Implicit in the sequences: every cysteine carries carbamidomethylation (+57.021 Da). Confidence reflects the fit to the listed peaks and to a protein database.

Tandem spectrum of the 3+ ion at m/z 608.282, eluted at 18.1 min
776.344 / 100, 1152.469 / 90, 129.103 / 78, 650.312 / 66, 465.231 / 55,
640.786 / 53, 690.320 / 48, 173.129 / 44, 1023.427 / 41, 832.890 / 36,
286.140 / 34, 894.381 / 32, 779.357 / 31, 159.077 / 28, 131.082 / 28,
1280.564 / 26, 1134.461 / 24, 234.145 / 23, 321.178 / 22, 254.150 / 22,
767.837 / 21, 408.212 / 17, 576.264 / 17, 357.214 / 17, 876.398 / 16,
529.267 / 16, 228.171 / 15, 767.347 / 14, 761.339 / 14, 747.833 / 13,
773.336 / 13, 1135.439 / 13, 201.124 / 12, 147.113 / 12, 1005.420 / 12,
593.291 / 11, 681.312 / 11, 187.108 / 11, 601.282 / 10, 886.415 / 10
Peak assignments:
mz,ion
147.113,y1
234.145,y2
321.178,y3
408.212,y4
465.231,y5
593.291,y6
650.312,y7
779.357,y8
894.381,y9
1023.427,y10
1152.469,y11
1280.564,y12
640.786,y12^2
690.320,y13^2
747.833,y14^2
776.344,y15^2
832.890,y16^2
876.398,y17^2
159.077,b2
129.103,y1-H2O
576.264,y6-NH3
761.339,y8-H2O
1005.420,y10-H2O
1134.461,y11-H2O
1135.439,y11-NH3
681.312,y13-H2O^2
767.837,y15-NH3^2
254.150,b3-H2O
131.082,a2
173.129,internal-SL-CO
201.124,internal-SL
228.171,internal-VK
286.140,internal-LGD
357.214,internal-VKE
Sequences that fit: {"ASLGDVKEEDEGQGSSSK": "99%"}
Modified residues: none; Calculated mass: 1821.8228 Da; Explained intensity: 94%; Backbone bonds with an ion: 17 of 17; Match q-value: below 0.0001; Protein match: VWFA domain-containing protein (FUG_LOCUS257754, A0A2H3FTM6); Location: 255-272; Measured neutral mass: 1821.824 Da; Stretches of unproven order: none

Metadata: Biological source: Fusarium graminearum. Conditions of this sample: extract: stress granule-enriched fraction. The digestion used trypsin. The mass spectrometer was Q Exactive.